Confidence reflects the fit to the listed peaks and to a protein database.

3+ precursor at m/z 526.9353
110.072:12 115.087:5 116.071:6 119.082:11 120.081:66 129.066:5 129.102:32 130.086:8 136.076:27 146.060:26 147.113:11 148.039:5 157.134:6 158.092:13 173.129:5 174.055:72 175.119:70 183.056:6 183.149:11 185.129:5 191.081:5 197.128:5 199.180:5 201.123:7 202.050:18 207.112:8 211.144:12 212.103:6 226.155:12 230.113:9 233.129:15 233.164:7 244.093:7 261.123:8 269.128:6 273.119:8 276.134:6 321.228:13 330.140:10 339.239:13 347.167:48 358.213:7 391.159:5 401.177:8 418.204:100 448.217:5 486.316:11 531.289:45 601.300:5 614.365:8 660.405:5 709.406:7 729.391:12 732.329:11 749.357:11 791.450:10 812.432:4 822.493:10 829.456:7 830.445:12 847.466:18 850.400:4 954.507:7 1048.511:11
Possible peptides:
#1 KPLFQDTW[Dioxidation]LAGDR | 90%
Modifications: dioxidation on W8
Elemental formula: C71H107N19O22
Monoisotopic mass: 1577.7838 Da
Error: +0.2 ppm
Intensity explained: 57%
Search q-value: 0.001
Observed mass: 1577.784 Da
Marked peaks:
y(4): 418.204
y(1): 175.119
F immonium: 120.081
y(3): 347.167
y(5): 531.289
b(3): 339.239
b(3)-H2O: 321.228
y(1)-NH3: 158.092
internal PL: 211.144
b(6): 729.391
b(7): 830.445
b(2): 226.155
y(6)-NH3: 732.329
y(6): 749.357
internal PL-CO: 183.149
b(8): 1048.511
y(3)-NH3: 330.140
y(4)-NH3: 401.177
y(2)-NH3: 273.119
b(5): 614.365
internal QD: 244.093
internal PLF: 358.213
internal FQ: 276.134
internal LA-CO: 157.134
internal PLFQD: 601.300
internal AG: 129.066
internal LA: 185.129
internal FQD: 391.159
y(7): 850.400
b(7)-H2O: 812.432

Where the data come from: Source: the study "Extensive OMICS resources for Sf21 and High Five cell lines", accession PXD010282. Organisms in this study: Spodoptera frugiperda and Trichoplusia ni. Conditions of this sample: strain: Sf21; material: cells; extract: tryptic peptides, high pH reversed-phase prefractionated; method: MaxQuant Andromeda peak list, HCD FTMS. Proteins were subjected to digestion with trypsin. These are deconvoluted peaks, so an ion of higher charge, the precursor included, can appear at its 1+ m/z.